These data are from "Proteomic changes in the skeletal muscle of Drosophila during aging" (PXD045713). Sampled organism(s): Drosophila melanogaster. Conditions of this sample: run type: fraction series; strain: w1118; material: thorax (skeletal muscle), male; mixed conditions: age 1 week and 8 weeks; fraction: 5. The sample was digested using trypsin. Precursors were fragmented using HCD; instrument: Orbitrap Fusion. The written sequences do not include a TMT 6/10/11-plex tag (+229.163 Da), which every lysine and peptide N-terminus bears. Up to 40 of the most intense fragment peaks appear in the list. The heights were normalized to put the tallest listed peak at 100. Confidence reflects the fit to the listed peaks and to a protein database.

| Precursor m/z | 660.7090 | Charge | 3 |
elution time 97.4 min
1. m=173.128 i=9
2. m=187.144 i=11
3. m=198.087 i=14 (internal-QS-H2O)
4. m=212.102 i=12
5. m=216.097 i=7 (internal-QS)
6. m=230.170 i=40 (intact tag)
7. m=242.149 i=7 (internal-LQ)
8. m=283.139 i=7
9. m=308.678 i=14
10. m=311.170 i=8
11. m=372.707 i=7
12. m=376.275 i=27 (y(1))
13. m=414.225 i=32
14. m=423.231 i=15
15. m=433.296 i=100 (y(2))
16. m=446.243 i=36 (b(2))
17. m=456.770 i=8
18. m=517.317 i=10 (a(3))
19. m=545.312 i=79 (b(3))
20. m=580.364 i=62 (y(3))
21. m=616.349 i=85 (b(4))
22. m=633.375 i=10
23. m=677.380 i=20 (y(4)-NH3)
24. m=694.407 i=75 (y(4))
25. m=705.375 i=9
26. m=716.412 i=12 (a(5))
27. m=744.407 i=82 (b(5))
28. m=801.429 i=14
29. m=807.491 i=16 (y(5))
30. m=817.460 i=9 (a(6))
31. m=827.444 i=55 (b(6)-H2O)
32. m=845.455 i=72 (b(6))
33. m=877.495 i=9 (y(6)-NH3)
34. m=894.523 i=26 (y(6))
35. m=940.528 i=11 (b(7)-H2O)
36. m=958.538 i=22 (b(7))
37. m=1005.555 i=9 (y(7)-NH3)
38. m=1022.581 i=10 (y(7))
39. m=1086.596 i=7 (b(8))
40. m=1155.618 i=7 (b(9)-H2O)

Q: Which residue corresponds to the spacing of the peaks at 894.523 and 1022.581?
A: With a residue mass of 128.059, glutamine (Q) matches the gap of 128.058.

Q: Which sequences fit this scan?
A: SEVAQTLQSLNFGK, probability 99%

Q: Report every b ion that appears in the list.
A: b2, b3, b4, b5, b6, b7 and b8.

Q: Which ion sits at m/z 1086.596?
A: For m/z 1086.596, the assignment is b(8): the first 8 residues (SEVAQTLQ), charge 1+.

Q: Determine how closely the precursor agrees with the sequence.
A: By calculation the m/z is 660.7104, which means an error of -2.1 ppm.

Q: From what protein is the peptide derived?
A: Lipid droplet defective, isoform E (ldd, X2JG15), residues 962 to 975.